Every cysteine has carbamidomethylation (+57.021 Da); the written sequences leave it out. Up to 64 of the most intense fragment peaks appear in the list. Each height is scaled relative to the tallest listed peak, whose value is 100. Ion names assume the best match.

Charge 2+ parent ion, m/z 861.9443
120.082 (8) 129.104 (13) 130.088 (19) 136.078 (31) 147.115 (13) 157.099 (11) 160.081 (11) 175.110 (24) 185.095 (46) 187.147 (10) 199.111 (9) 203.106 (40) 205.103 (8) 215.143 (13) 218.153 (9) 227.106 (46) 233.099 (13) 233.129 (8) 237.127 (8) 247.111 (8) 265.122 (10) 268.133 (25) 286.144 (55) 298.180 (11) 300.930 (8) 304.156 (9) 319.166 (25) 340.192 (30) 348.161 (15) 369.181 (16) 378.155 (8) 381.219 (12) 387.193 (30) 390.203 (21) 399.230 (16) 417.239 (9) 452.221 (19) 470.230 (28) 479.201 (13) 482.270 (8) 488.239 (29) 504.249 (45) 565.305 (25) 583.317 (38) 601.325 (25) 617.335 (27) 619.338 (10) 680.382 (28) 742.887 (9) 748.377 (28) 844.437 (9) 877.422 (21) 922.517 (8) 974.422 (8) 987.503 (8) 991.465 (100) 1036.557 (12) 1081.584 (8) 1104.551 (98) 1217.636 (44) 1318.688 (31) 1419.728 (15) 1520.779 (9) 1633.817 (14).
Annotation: 147.12 y1, 319.17 y3, 390.20 y4, 504.25 y5, 617.34 y6, 748.38 y7, 877.42 y8, 991.47 y9, 1104.55 y10, 1217.64 y11, 1318.69 y12, 1419.73 y13, 1520.78 y14, 203.11 b2, 304.16 b3, 619.34 b6, 129.10 y1-H2O, 130.09 y1-NH3, 185.10 b2-H2O, 286.14 b3-H2O, 387.19 b4-H2O, 488.24 b5-H2O, 601.33 b6-H2O, 175.11 a2, 187.15 TL-CO internal, 215.14 TL internal, 417.24 TTTL internal
Top hit: TTTTTLINEMLNAGDK, high, 99%
PTMs: none
Molecular formula: C71H123N19O28S
Theoretical neutral mass: 1721.8506 Da
Error: +13.6 ppm
Share of listed intensity explained: 59%
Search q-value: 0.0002
From protein: UDP-N-acetylmuramoylalanine--D-glutamate ligase (murD, A0A1D2LHU6)
Species: Brochothrix thermosphacta
Measured neutral mass: 1721.874 Da
Residues whose order the peaks leave open: G14-D15

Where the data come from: Conditions of this sample: material: bacterial cells; medium: meat simulation medium; time: exponential growth phase. Proteins were proteolysed with trypsin. Measured on Q Exactive HF-X (HCD).